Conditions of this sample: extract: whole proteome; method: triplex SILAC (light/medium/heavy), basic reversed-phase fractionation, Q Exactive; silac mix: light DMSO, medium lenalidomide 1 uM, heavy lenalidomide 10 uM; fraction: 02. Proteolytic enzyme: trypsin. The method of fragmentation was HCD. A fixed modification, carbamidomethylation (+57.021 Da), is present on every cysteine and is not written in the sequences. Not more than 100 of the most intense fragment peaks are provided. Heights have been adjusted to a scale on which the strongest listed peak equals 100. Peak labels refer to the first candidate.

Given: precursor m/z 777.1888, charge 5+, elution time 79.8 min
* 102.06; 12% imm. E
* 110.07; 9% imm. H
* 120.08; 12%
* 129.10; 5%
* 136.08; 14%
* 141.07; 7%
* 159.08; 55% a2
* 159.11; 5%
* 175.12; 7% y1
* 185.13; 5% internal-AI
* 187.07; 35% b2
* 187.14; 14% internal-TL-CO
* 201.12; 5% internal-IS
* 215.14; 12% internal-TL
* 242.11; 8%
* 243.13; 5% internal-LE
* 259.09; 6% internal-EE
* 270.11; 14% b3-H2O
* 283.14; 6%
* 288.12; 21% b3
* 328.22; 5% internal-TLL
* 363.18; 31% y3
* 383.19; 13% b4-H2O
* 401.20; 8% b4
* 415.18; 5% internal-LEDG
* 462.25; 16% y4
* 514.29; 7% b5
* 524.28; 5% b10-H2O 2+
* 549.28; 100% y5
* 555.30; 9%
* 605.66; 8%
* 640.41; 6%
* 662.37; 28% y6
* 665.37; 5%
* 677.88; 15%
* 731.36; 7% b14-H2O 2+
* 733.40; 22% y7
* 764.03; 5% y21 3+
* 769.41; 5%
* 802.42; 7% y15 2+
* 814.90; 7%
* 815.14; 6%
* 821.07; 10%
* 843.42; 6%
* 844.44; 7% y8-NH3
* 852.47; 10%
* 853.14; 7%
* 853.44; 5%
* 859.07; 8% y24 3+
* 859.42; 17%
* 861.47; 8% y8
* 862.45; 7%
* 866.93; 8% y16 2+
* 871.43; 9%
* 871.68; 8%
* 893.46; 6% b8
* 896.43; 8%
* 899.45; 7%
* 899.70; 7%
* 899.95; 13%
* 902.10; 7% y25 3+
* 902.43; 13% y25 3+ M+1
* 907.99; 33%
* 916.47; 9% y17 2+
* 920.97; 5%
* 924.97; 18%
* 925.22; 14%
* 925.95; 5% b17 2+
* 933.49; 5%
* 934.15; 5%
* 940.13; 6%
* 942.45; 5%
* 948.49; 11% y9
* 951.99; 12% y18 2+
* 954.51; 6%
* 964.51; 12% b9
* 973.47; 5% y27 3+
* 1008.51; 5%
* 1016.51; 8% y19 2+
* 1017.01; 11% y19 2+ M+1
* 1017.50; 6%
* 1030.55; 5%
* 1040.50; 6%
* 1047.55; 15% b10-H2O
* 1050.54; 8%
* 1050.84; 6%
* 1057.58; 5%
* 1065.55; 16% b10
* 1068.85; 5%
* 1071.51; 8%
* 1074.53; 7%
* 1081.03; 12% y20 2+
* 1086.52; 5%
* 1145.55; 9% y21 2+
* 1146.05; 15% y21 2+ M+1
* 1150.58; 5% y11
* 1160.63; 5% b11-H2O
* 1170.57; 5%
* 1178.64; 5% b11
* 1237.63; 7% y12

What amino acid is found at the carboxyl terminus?
Arginine, R.

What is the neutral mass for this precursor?
The neutral mass is 3880.908 Da, from (m/z − 1.00728) × 5.

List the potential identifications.
- DATLLIHEATLEDGLEEEAVEKTHSTTSQAISVGMR: 99%

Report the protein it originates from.
Zinc phosphodiesterase ELAC protein 2 (ELAC2, Q9BQ52), residues 679 to 714.

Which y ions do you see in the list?
y1, y3, y4, y5, y6, y7, y8, y9, y11, y12, y15, y16, y17, y18, y19, y20, y21, y24, y25 and y27.